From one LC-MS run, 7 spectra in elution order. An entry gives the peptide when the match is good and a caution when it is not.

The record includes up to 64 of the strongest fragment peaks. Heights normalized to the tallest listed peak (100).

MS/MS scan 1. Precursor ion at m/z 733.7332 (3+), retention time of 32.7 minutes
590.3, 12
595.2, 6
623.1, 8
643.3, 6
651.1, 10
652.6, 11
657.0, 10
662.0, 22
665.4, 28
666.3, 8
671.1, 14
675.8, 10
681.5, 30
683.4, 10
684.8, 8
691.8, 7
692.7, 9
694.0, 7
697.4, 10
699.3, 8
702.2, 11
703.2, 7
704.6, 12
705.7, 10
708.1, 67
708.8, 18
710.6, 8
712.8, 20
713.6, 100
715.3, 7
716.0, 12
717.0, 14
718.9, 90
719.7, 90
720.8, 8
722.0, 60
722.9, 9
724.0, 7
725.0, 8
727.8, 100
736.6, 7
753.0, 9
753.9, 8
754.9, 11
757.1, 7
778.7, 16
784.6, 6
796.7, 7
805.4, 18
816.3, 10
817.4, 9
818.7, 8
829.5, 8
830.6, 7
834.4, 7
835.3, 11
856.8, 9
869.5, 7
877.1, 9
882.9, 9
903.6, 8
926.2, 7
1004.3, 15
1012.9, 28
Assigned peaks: none made
Potential peptides: unidentified

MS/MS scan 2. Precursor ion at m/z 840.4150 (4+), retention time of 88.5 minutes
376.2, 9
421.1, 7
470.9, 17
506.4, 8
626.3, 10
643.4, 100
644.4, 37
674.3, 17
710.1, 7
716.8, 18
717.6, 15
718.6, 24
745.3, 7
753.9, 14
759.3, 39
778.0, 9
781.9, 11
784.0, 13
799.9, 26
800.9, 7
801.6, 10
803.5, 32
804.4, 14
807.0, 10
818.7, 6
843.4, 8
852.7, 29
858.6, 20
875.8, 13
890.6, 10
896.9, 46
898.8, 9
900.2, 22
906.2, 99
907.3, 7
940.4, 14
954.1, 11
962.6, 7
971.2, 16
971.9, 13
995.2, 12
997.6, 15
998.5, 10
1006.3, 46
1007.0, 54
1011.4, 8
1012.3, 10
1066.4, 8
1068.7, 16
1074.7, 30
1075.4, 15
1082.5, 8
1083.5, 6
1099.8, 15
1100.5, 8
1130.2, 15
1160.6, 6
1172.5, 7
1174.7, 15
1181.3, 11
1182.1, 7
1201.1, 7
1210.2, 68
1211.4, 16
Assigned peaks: 643.4 [y4]; 906.2 [b24 3+]; 1006.3 [y15 2+]; 644.4 [y4 isotope]; 803.5 [y5]; 1074.7 [y16 2+]; 674.3 [b13 2+ or y9 2+]; 470.9 [y6 2+ or b9 2+]; 971.2 [b18 2+]; 997.6 [y7]; 1099.8 [b20 2+]; 940.4 [y6 or b9]; 804.4 [y5 isotope]; 1181.3 [b21 2+]; 781.9 [b15 2+]; 626.3 [b5]; 998.5 [y7 isotope]; 376.2 [y1]; 1082.5 [b11]; 1011.4 [b10]; 818.7 [y12 2+]; 1160.6 [y8]; 1083.5 [b11 isotope]
Potential peptides:
1. [TMT6plex]-GPNGASAGVAAQHSQC[Carbamidomethyl]FAAWYGHC[Carbamidomethyl]PGLK[TMT6plex] via the M+1 peak, probability 35%
2. [TMT6plex]-GPNGASAGVAAQ[Deamidated]HSQC[Carbamidomethyl]FAAWYGHC[Carbamidomethyl]PGLK[TMT6plex], probability 25%
3. [TMT6plex]-GPN[Deamidated]GASAGVAAQHSQC[Carbamidomethyl]FAAWYGHC[Carbamidomethyl]PGLK[TMT6plex], probability 5%
4. [TMT6plex]-GPNGASAGVAAQHSQ[Deamidated]C[Carbamidomethyl]FAAWYGHC[Carbamidomethyl]PGLK[TMT6plex], probability 5%

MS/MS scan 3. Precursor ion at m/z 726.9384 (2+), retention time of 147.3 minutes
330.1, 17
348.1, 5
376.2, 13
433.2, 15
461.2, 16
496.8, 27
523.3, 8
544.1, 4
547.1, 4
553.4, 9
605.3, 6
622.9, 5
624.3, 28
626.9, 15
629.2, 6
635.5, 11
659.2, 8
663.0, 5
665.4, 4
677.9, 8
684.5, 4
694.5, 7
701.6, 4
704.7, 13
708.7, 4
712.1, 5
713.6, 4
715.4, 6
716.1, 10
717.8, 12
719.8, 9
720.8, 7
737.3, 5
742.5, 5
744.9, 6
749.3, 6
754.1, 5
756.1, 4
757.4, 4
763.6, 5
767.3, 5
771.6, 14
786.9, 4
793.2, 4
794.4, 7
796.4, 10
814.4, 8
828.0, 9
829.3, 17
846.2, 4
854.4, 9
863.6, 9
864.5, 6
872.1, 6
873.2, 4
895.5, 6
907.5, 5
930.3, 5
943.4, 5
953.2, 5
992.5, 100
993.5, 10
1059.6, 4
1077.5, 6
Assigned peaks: 992.5 [y7]; 624.3 [y3]; 496.8 [y7 2+]; 829.3 [b8]; 330.1 [b3-H2O]; 461.2 [b4]; 626.9 [y9 2+]; 433.2 [a4]; 376.2 [y1]; 717.8 [precursor-H2O 2+]; 993.5 [y7 isotope]; 553.4 [y8 2+]; 523.3 [y2]; 794.4 [y5]; 895.5 [y6]; 1077.5 [b10]; 737.3 [y4]; 348.1 [b3]; 1059.6 [b10-H2O]
Potential peptides:
1. VTFLPTGITFK[TMT6plex], probability 99%

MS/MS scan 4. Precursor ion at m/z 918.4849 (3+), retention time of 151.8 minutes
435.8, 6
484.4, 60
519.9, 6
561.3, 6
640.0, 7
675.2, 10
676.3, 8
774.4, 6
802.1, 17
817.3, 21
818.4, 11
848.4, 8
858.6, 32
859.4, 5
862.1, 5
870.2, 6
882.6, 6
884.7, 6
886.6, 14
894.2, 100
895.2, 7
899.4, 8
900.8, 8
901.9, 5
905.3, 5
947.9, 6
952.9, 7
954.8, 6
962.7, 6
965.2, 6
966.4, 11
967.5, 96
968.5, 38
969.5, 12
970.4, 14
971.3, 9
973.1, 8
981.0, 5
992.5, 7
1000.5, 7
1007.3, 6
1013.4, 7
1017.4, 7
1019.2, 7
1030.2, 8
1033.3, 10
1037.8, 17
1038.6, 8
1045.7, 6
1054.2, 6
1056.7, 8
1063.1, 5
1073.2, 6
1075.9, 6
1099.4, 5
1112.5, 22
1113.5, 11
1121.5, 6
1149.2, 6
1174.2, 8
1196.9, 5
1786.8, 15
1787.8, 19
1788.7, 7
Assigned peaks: 894.2 [b14 2+]; 967.5 [y7]; 484.4 [y7 2+]; 968.5 [y7 isotope]; 858.6 [b13 2+]; 1112.5 [b8]; 817.3 [b5]; 1787.8 [b14 isotope]; 802.1 [b12 2+]; 1786.8 [b14]; 818.4 [b5 isotope]; 1113.5 [b8 isotope]; 1033.3 [y17 2+]; 1038.6 [y8]; 1013.4 [b7]; 435.8 [y6 2+]; 870.2 [y6]; 561.3 [y3]; 519.9 [y8 2+]; 1196.9 [y20 2+]
Potential peptides:
1. [TMT6plex]-MQSLQPVVSC[Carbamidomethyl]GWLAPPPN[Deamidated]GQK[TMT6plex], probability 95%

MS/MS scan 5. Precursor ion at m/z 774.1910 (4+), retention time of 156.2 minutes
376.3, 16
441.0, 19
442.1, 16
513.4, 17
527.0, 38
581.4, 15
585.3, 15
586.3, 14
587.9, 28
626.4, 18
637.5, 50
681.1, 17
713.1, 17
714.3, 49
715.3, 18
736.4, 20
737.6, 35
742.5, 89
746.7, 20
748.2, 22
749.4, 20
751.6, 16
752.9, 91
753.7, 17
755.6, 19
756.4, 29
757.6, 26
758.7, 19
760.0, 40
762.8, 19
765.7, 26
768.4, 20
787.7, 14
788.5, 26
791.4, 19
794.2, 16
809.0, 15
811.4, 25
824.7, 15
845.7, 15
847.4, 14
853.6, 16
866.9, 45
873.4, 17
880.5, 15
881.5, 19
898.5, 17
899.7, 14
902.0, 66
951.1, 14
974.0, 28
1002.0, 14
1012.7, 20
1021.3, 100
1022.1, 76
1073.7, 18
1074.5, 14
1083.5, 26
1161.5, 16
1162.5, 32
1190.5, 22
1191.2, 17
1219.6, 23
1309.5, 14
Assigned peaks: 1021.3 [b17 2+]; 902.0 [y16 2+]; 714.3 [y6]; 866.9 [b14 2+]; 527.0 [y9 2+]; 788.5 [b13 2+]; 1190.5 [b20 2+]; 1073.7 [b8-H2O]; 715.3 [y6 isotope]; 873.4 [y15 2+]; 809.0 [y14 2+]; 1074.5 [b8-H2O isotope]; 1002.0 [y18 2+]; 951.1 [y17 2+]
Potential peptides:
1. [TMT6plex]-ENYLTAGLTVGQVRPLVPLQPVTQNR via the M+1 peak, probability 60%
2. [TMT6plex]-ENYLTAGLTVGQ[Deamidated]VRPLVPLQPVTQNR, probability 5%
3. [TMT6plex]-EN[Deamidated]YLTAGLTVGQVRPLVPLQPVTQNR, probability 5%
A deamidated peptide is hard to tell from a heavier isotope of the unmodified one.

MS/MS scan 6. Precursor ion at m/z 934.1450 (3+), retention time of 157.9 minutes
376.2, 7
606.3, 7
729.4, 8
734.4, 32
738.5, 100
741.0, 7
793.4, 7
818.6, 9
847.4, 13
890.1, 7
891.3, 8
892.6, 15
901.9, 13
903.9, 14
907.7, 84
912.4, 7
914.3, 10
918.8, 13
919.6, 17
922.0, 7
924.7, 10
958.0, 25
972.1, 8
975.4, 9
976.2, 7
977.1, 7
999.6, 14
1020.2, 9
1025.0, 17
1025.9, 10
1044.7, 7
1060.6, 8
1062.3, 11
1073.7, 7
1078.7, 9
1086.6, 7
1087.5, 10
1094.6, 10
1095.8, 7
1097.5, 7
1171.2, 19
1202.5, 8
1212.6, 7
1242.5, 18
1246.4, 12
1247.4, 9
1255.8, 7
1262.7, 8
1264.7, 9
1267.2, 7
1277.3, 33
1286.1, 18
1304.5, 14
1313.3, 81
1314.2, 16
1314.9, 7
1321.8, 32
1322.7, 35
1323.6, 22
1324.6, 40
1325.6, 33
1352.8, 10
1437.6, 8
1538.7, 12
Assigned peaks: 738.5 [y12 2+]; 1313.3 [b21 2+]; 1324.6 [b10]; 1325.6 [b10 isotope]; 734.4 [b5]; 1171.2 [y19 2+]; 1242.5 [y21 2+]; 919.6 [y7]; 892.6 [b14 2+]; 903.9 [y15-H2O 2+]; 999.6 [y8-NH3]; 847.4 [b6]; 975.4 [b7]; 729.4 [y12-H2O 2+]; 1437.6 [b11]; 1255.8 [b20 2+]; 1097.5 [y18 2+]; 1086.6 [y9-NH3]; 977.1 [y16 2+]; 606.3 [b4]
Potential peptides:
1. [TMT6plex]-SAAFQIQSFDIVC[Carbamidomethyl]SPVWTSRDR via the M+1 peak, probability 99%

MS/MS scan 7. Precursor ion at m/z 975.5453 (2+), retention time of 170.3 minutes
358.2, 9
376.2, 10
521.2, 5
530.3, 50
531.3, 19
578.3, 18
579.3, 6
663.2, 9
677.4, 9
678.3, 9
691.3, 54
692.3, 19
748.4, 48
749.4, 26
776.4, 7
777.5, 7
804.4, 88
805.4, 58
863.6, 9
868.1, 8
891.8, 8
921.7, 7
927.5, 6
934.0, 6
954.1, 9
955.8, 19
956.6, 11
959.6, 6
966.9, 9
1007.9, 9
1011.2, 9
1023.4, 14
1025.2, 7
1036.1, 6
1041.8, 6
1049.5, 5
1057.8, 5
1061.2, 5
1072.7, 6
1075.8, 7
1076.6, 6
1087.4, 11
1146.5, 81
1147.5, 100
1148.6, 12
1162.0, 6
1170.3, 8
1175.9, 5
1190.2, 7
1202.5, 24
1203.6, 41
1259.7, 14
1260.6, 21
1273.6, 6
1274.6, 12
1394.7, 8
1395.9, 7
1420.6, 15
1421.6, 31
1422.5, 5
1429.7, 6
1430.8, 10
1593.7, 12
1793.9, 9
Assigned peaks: 804.4 [b5]; 1146.5 [y8]; 805.4 [b5 isotope]; 691.3 [b4]; 530.3 [y3]; 748.4 [y5]; 749.4 [y5 isotope]; 1202.5 [b8]; 692.3 [b4 isotope]; 531.3 [y3 isotope]; 578.3 [b3]; 1420.6 [b10]; 1259.7 [y9]; 1087.4 [b7]; 376.2 [y1]; 677.4 [y4]; 863.6 [y6]; 663.2 [a4]; 358.2 [b1]; 776.4 [a5]; 1429.7 [y11]; 1273.6 [b9]; 579.3 [b3 isotope]; 521.2 [b2]; 1049.5 [y7]
Potential peptides:
1. [TMT6plex]-QYGIIPWN[Deamidated]AFPGK[TMT6plex], probability 99%

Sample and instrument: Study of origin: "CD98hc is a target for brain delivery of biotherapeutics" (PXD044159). This sample is of Homo sapiens origin. The proteins had been digested by trypsin. Instrument used: Orbitrap Fusion. Fragmentation used: CID. MS2 resolution: low (0.5 m/z tolerance).